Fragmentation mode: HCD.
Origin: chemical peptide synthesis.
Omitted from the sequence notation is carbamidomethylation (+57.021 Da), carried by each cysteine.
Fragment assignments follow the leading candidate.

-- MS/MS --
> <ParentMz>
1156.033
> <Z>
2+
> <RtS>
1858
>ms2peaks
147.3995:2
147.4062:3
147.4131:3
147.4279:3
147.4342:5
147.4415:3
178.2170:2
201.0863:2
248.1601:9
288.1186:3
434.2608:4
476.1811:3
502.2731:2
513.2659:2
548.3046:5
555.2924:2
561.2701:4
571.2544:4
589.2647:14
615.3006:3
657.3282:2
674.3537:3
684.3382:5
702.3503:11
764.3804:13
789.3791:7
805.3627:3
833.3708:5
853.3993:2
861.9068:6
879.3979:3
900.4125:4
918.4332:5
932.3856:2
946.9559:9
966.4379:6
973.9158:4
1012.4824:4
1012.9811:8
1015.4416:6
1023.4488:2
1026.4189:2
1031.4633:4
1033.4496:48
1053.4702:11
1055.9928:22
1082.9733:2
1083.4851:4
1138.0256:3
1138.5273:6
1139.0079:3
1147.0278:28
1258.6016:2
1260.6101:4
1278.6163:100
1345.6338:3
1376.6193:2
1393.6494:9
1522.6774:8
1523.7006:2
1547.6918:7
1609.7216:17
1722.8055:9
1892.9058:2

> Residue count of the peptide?
Residues: 22.

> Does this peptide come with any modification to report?
No modifications to list.

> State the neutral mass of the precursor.
Take the m/z, subtract 1.00728, multiply what remains by 2, and you get 2310.051 Da.

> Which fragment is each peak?
248.1601 [y2 +TK]; 434.2608 [y4 +SV]; 548.3046 [y5 +N]; 764.3804 [y7 +SE]; 879.3979 [y8 +D]; 966.4379 [y9 +S]; 1053.4702 [y10 +S]; 1278.6163 [y12 +PK]; 1393.6494 [y13 +D]; 1522.6774 [y14 +E]; 1609.7216 [y15 +S]; 805.3627 [y15^2]; 1722.8055 [y16 +L]; 861.9068 [y16^2]; 1892.9058 [y18 +GL]; 946.9559 [y18^2]; 1012.4824 [y19^2 +M]; 1055.9928 [y20^2 +S]; 201.0863 [b2 +AE]; 288.1186 [b3 +S]; 476.1811 [b5 +MG]; 589.2647 [b6 +L]; 702.3503 [b7 +L]; 789.3791 [b8 +S]; 918.4332 [b9 +E]; 1033.4496 [b10 +D]; 1258.6016 [b12 +PK]; 1345.6338 [b13 +S]; 1547.6918 [b15 +SD]; 1082.9733 [b21^2]; 1260.6101 [y12-H2O]; 1376.6193 [y13-NH3]; 853.3993 [y16-NH3^2]; 571.2544 [b6-H2O]; 684.3382 [b7-H2O]; 900.4125 [b9-H2O]; 1015.4416 [b10-H2O]; 973.9158 [b19-H2O^2]; 1023.4488 [b20-H2O^2]; 561.2701 [a6]; 674.3537 [a7]; 1147.0278 [precursor-H2O^2]; 1012.9811 [y19^2 M+1]

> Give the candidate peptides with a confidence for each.
AESMGLLSEDPKSSDSENSVTK, 99%

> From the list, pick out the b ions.
b2, b3, b5, b6, b7, b8, b9, b10, b12, b13, b15 and b21.

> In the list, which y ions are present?
y2, y4, y5, y7, y8, y9, y10, y12, y13, y14, y15, y16, y18, y19 and y20.

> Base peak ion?
The ion at m/z 1278.6163 is y12, corresponding to the last 12 residues (PKSSDSENSVTK), charge 1+.

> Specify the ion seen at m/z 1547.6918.
The ion b15 accounts for m/z 1547.6918: the first 15 residues (AESMGLLSEDPKSSD), charge 1+.